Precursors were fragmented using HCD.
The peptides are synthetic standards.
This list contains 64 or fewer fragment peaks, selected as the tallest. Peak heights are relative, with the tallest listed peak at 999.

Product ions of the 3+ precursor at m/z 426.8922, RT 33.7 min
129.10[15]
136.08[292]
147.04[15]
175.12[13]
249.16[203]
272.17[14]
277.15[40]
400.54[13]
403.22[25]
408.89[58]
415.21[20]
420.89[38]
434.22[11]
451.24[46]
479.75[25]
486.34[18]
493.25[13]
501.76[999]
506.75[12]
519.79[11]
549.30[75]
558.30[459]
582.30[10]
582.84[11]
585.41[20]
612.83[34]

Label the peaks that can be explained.
136.08	imm Y
175.12	y1
249.16	a2
272.17	y2
277.15	b2
420.89	precursor-H2O^3
451.24	y6^2
493.25	y7-NH3^2
501.76	y7^2
549.30	y8-H2O^2
558.30	y8^2
582.30	y4

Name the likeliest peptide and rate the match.
1. YLTYRYFPR, 99%

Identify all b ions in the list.
b2.

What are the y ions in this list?
y1, y2, y4, y6, y7 and y8.

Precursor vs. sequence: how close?
Compared with the calculated m/z (426.8925), the error amounts to -0.7 ppm.

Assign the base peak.
You are looking at y7^2 at m/z 501.76, which corresponds to the last 7 residues (TYRYFPR), charge 2+.